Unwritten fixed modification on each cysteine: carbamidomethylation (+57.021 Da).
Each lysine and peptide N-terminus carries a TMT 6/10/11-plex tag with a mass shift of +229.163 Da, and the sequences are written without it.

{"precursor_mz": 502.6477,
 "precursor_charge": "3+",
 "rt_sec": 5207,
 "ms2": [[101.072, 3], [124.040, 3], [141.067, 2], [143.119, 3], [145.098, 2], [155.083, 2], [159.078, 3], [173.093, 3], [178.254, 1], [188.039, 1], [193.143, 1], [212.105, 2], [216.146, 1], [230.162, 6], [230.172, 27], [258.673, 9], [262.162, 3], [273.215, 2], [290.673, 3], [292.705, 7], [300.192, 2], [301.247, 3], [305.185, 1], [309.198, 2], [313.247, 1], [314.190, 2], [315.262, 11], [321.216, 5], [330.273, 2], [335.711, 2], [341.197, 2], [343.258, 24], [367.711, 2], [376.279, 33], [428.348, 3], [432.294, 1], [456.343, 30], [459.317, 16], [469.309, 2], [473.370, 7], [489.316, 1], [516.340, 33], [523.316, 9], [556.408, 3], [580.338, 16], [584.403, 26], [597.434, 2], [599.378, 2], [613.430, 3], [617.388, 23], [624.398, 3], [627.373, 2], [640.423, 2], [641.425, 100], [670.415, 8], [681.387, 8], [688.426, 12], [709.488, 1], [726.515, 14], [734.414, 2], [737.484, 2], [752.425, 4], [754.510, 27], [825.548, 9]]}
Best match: IIQGLATGM(+15.99)K 99%
Mods: oxidation on M9 | Calculated mass: 1504.9053 Da | Precursor mass error: +10.6 ppm | Bond coverage: 9 of 9 | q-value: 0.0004 | Protein's organism: Desulfitobacterium hafniense | Specificity: one end was not made by the enzyme
Fragment annotation: b4 641.425; y3-CH4SO 516.340; y1 376.279; b2 456.343; b5 754.510; cleaved tag 230.172; b3 584.403; b1 343.258; y4-CH4SO 617.388; y3 580.338; y2-CH4SO 459.317; a5 726.515; y5-CH4SO 688.426; a1 315.262; y2 523.316; y3-CH4SO 2+ 258.673; b6 825.548; y4 681.387; y2-CH4SO 2+ 230.162; y5 752.425; a3 556.408; a4 613.430; y2 2+ 262.162; y3 2+ 290.673; int. TG 159.078; b4-NH3 624.398; a2 428.348; int. AT 173.093; imm. Q 101.072; y4-CH4SO 2+ 309.198; y5-H2O 734.414; int. AT-CO 145.098; y4 2+ 341.197; y5-H2O 2+ 367.711; int. AT-H2O 155.083; b5-NH3 737.484; int. TG-H2O 141.067

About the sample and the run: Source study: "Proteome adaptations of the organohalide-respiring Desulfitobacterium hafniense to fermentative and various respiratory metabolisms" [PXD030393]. The sample comes from Desulfitobacterium hafniense DCB-2. Sample details: strain: DCB-2; material: cells; extract: OFF-Gel peptide fraction; fraction: 12. Proteins were digested with trypsin. Precursors were fragmented using HCD; instrument: Orbitrap Fusion Lumos.